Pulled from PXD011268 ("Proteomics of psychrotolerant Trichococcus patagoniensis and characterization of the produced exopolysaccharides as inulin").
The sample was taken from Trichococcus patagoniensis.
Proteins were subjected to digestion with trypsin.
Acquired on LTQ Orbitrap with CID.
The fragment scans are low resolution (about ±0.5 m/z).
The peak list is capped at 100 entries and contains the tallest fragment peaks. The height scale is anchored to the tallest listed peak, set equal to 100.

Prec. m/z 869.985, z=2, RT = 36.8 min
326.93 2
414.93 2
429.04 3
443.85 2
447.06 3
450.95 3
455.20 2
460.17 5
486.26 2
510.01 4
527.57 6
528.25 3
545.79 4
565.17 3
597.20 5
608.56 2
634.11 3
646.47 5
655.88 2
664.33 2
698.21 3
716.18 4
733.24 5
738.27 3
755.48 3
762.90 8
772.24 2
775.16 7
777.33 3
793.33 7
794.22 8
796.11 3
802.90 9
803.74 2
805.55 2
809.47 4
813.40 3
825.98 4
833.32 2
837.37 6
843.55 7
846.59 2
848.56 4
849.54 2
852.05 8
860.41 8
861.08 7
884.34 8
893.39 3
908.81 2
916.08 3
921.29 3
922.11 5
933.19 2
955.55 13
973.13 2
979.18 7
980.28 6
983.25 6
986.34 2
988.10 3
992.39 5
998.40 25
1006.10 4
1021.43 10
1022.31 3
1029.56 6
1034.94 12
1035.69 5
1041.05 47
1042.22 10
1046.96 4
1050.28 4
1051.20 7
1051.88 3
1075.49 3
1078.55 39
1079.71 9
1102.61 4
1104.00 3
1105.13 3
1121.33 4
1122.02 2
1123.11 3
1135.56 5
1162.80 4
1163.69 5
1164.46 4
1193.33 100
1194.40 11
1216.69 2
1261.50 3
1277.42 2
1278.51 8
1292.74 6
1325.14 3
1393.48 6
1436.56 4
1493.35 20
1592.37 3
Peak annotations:
- 634.11: y6
- 733.24: y7 +V
- 983.25: y9 +HL
- 1193.33: y11 +PI
- 1393.48: y13 +TV
- 762.90: y14^2 +M
- 447.06: b4
- 893.39: b8
- 1493.35: b14
- 716.18: y7-NH3
- 429.04: b4-H2O
- 738.27: b7-H2O
- 1194.40: y11 13C
Best hit: LTMTVPIHLVGSEDVK
Confidence: probable
Modifications: none
Chemical formula: C77H131N19O24S
Monoisotopic mass: 1737.9335 Da
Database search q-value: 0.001
Source protein: Large ribosomal subunit protein bL25 (rplY, A0A2T5IE17)
Residues: 99-114
Protein's organism: Trichococcus patagoniensis
Neutral mass: 1737.955 Da
Order taken from the database: L1-T2, P6-I7, G11-D14, V15-K16